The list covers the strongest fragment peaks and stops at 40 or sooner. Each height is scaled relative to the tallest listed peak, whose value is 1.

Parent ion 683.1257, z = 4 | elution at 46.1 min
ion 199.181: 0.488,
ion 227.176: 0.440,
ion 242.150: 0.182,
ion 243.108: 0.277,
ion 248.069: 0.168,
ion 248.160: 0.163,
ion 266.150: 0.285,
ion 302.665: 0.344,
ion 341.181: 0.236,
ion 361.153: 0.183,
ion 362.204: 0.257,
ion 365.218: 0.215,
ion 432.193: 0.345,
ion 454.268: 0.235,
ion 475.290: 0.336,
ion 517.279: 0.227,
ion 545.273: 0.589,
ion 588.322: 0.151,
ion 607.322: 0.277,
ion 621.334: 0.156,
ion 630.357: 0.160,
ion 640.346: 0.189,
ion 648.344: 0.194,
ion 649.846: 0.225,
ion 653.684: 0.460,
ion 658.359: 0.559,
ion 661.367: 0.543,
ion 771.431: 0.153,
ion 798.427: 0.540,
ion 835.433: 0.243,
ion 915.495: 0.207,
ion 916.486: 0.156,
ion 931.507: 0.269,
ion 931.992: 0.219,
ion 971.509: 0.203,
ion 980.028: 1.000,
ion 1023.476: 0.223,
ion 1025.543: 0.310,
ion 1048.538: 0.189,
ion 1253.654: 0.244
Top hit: ILASC(cam)IIPPAVNQVEVNIHWLNTK (99%)
Mods: carbamidomethylation on C5; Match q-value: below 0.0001; Source protein: Aldo keto reductase family 1 member B4 (EmuJ_000156400, A0A087VZW9); Position in protein: 201-224; Protein's organism: Echinococcus multilocularis; Precursor neutral mass: 2728.474 Da; Order not shown by the fragments: A3-C5, P9-V14, E15-V16, N17-I18, T23-K24
Identified fragments: a2 = 199.18; b2 = 227.18; internal-NQ = 243.11; internal-SC(cam) = 248.07; y2 = 248.16; internal-PPA = 266.15; internal-SC(cam)I = 361.15; y3 = 362.20; internal-PPAV = 365.22; internal-LASC(cam) = 432.19; y4 = 475.29; a5 = 517.28; b5 = 545.27; internal-PPAVNQ = 607.32; y16 3+ = 621.33; b6-H2O = 640.35; y17 3+ = 653.68; b6 = 658.36; y5 = 661.37; b7 = 771.43; y6 = 798.43; y16 2+ = 931.51; y17-NH3 2+ = 971.51; y17 2+ = 980.03; y8 = 1025.54; y10 = 1253.65

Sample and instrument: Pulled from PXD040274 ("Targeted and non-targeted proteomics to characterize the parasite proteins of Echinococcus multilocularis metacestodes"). This one is from Echinococcus multilocularis. Conditions of this sample: material: metacestode vesicle tissue; method: nanoLC C18, Q Exactive, data-dependent label-free. The sample was digested using trypsin. Precursors were fragmented using HCD.